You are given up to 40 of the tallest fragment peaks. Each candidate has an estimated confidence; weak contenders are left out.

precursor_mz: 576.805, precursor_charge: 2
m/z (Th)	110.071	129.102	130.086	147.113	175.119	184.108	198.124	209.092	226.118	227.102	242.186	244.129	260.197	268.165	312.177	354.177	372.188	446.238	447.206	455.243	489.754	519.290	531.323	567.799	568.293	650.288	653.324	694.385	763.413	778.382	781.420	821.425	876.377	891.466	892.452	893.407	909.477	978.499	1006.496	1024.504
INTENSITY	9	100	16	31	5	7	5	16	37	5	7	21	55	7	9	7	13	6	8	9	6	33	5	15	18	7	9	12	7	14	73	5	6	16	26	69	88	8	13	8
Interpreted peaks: {"147.113": "y1", "260.197": "y2", "531.323": "y4", "694.385": "y5", "781.420": "y6", "909.477": "y7", "455.243": "y7++", "519.290": "y8++", "244.129": "b2", "372.188": "b3", "778.382": "b6", "893.407": "b7", "447.206": "b7++", "1006.496": "b8", "129.102": "y1-H2O", "130.086": "y1-NH3", "242.186": "y2-H2O", "763.413": "y6-H2O", "891.466": "y7-H2O", "892.452": "y7-NH3", "446.238": "y7-H2O++", "226.118": "b2-H2O", "227.102": "b2-NH3", "354.177": "b3-H2O", "876.377": "b7-NH3", "978.499": "a8", "567.799": "parent-H2O++", "568.293": "parent-NH3++"}
Putative peptide: DKQSYRDLK
ID confidence: high
Competing matches: nothing close
Monoisotopic mass: 1151.5935 Da
Share of listed intensity explained: 89%
Cleavages seen: 8 of 8
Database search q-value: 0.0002
Protein: Bifunctional phosphoribosylaminoimidazole carboxylase/phosphoribosylaminoimidazole succinocarboxamide synthetase (PAICS, P22234)
Protein positions: 227-235

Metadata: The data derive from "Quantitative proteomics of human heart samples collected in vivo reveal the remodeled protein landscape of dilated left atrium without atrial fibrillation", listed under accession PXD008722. In terms of species, the sample is from Homo sapiens. Sample conditions: material: right atrium biopsy; clinical group: mitral valve regurgitation; fraction: 12. For digestion, trypsin was used. Instrument: Q Exactive, HCD.